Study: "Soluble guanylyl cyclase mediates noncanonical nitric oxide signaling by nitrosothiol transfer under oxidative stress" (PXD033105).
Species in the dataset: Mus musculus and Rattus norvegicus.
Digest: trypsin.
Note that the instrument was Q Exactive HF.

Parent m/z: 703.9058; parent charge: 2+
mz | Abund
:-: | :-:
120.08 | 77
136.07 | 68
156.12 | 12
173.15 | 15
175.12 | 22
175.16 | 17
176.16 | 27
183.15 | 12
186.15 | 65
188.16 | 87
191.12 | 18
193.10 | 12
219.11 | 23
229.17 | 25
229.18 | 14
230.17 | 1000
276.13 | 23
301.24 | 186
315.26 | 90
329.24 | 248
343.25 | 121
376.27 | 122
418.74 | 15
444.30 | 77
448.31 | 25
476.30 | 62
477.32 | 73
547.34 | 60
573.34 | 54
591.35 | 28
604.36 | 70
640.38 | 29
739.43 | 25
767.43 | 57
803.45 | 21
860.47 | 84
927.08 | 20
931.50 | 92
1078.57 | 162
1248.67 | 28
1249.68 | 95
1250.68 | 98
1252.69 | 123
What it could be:
  (tmt)-VFAGYYTK(tmt): almost certain
PTMs: a TMT 6/10/11-plex tag on the N-terminus and a TMT 6/10/11-plex tag on K8
Precursor mass error: -2.9 ppm
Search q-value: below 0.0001
Neutral mass: 1405.797 Da
Order taken from the database: none
Assigned peaks: Imm-F (120.08) | Imm-Y (136.07) | int(FA-CO) (191.12) | int(FA) (219.11) | whole tag (230.17) | int(FAG) (276.13) | a(1)+ (301.24) | b(1)+ (329.24) | y(1)+ (376.27) | a(2)+ (448.31) | b(2)+ (476.30) | y(2)+ (477.32) | b(3)+ (547.34) | b(4)+ (604.36) | y(3)+ (640.38) | a(5)+ (739.43) | b(5)+ (767.43) | y(4)+ (803.45) | y(5)+ (860.47) | y(6)+ (931.50) | y(7)+ (1078.57)